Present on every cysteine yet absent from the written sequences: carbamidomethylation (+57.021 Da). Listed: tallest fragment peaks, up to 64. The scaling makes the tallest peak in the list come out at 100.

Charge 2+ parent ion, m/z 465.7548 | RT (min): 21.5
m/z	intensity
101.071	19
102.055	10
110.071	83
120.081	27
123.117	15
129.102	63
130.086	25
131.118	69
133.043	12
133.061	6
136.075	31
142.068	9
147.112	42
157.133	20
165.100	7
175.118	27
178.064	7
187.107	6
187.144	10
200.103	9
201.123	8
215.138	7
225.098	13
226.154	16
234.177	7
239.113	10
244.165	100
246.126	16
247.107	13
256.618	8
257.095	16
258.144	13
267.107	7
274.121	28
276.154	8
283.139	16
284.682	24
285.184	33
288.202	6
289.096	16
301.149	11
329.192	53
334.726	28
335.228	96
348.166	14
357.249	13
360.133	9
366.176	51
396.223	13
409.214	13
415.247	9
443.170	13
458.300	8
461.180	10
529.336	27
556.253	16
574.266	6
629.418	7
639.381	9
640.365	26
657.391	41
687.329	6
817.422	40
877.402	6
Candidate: LCQATLPK
Conf.: near certain, 99%
Modified residues: only the fixed ones
Mass error: -5.8 ppm
Matched intensity: 41%
Backbone bonds with an ion: 7 of 7
Neutral mass: 929.495 Da
Order not fixed by the main ion series: none
Marked peaks:
101.071	19	Imm-Q
102.055	10	?
110.071	83	?
120.081	27	?
123.117	15	?
129.102	63	y1-H2O
130.086	25	y1-NH3
131.118	69	?
133.043	12	Imm-C(cam)
133.061	6	?
136.075	31	?
142.068	9	?
147.112	42	y1
157.133	20	?
165.100	7	?
175.118	27	?
178.064	7	?
187.107	6	?
187.144	10	?
200.103	9	?
201.123	8	?
215.138	7	?
225.098	13	?
226.154	16	y2-H2O
234.177	7	?
239.113	10	?
244.165	100	y2
246.126	16	a2
247.107	13	?
256.618	8	?
257.095	16	?
258.144	13	?
267.107	7	?
274.121	28	b2
276.154	8	?
283.139	16	QAT-H2O internal
284.682	24	?
285.184	33	?
288.202	6	?
289.096	16	?
301.149	11	QAT internal
329.192	53	?
334.726	28	?
335.228	96	?
348.166	14	?
357.249	13	y3
360.133	9	CQA internal
366.176	51	?
396.223	13	?
409.214	13	y7^2
415.247	9	?
443.170	13	?
458.300	8	y4
461.180	10	CQAT internal
529.336	27	y5
556.253	16	b5-H2O
574.266	6	b5
629.418	7	?
639.381	9	y6-H2O
640.365	26	y6-NH3
657.391	41	y6
687.329	6	?
817.422	40	y7
877.402	6	?

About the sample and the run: Digestion enzyme: trypsin. For these measurements the instrument was Q Exactive HF-X.